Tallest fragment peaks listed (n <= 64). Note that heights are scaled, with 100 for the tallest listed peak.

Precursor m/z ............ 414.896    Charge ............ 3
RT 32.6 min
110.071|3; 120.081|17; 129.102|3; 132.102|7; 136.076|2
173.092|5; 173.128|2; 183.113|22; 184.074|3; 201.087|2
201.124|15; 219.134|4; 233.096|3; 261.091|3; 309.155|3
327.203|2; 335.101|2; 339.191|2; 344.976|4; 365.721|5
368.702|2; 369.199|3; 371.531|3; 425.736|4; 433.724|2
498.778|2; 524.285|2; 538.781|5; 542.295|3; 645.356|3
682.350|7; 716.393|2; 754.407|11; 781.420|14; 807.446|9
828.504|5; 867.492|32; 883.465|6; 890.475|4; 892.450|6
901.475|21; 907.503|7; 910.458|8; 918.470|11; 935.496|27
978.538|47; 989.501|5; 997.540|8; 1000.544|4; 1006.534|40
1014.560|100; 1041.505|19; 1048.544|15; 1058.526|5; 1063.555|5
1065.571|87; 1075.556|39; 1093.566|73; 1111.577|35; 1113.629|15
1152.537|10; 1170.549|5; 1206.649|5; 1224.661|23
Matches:
1. EVFHRRQASL [0.99]
Elemental formula: C54H87N19O15
Monoisotopic mass: 1241.6629 Da
Explained intensity: 47%
Cleavages seen: 6 of 9
Protein match: Guanine nucleotide exchange factor DBS (MCF2L, O15068)
Measured neutral mass: 1241.666 Da
Residues whose order the peaks leave open: R5-A8
Annotated peaks: 110.071 is immonium H, 120.081 is immonium F, 132.102 is y(1), 201.124 is a(2), 219.134 is y(2), 365.721 is y(6)^2, 425.736 is y(7)-NH3^2, 498.778 is y(8)-H2O^2, 807.446 is b(6)-H2O, 867.492 is y(7), 935.496 is b(7)-H2O, 997.540 is y(8)-NH3, 1006.534 is b(8)-H2O, 1014.560 is y(8), 1093.566 is b(9)-H2O, 1111.577 is b(9), 1113.629 is y(9)
Further peaks fit a co-eluting peptide: AEMEVKRESY [z=3] - 201.087 is b(2), 682.350 is y(5), 781.420 is y(6), 910.458 is y(7), 1041.505 is y(8), 1170.549 is y(9)

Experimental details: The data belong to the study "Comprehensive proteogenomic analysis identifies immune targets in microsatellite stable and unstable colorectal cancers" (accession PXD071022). Species: Homo sapiens. Sample conditions: material: primary tumor tissue (large intestine); clinical group: colorectal adenocarcinoma; extract: HLA class I peptides (W6/32 immunoprecipitation). The peptides under study were measured in the absence of a protease digestion step. Which instrument? Orbitrap Ascend.